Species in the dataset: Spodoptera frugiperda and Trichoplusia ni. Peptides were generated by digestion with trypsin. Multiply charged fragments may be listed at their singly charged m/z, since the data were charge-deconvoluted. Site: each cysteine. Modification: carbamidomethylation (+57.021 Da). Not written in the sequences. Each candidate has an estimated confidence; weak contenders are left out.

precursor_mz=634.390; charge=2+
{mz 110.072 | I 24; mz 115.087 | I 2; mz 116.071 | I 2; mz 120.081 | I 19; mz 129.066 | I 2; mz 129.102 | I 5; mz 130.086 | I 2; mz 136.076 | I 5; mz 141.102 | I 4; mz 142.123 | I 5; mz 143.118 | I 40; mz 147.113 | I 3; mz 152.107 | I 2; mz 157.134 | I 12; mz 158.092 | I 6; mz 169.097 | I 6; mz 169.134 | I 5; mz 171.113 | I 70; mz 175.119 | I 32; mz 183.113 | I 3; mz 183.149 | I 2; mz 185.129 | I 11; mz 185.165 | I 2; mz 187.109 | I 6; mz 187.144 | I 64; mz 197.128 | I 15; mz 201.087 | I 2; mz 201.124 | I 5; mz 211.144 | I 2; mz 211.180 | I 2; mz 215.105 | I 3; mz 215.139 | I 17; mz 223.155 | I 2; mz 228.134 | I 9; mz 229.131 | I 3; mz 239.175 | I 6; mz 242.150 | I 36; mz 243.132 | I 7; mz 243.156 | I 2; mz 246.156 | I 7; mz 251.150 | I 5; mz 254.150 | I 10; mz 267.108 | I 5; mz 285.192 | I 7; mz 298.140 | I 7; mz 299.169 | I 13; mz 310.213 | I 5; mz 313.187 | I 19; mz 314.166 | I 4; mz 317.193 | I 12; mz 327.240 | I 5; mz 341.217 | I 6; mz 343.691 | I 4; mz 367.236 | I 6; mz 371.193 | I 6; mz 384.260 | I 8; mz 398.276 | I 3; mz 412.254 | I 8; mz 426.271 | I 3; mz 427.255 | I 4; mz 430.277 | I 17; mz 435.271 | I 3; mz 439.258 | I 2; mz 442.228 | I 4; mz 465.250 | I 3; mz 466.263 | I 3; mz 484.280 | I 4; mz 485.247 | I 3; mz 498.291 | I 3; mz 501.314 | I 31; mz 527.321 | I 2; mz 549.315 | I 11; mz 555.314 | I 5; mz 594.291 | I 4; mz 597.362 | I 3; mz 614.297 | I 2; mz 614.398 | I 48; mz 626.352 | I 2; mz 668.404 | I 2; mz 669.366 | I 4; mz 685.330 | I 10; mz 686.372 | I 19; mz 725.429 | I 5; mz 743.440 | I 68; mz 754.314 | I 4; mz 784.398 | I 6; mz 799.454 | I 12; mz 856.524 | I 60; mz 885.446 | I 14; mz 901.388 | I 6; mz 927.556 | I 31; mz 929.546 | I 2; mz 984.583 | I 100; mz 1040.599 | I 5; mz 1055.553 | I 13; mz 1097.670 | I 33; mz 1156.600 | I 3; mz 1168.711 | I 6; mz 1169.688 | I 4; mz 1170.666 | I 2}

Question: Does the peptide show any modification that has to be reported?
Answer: No modification to report.

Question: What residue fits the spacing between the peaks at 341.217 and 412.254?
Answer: The distance between the peaks is 71.037, which fits the residue mass of alanine (A), 71.037.

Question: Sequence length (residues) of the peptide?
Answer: 13 residues long.

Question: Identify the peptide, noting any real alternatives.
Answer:
- VALGALELALAAR (confident)

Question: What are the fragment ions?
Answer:
129.066 int(GA)
143.118 a2
157.134 int(AL-CO)
158.092 y1-NH3
171.113 b2
175.119 y1
185.129 int(AL)
215.139 int(LE-CO)
229.131 y2-NH3
242.150 int(ALG)
243.132 int(LE)
246.156 y2
313.187 int(ALGA)
317.193 y3
341.217 b4
371.193 int(GALE)
384.260 a5
412.254 b5
427.255 int(ALEL)
430.277 y4
501.314 y5
614.398 y6
725.429 y7-H2O
743.440 y7
856.524 y8
927.556 y9
984.583 y10
1097.670 y11
1168.711 y12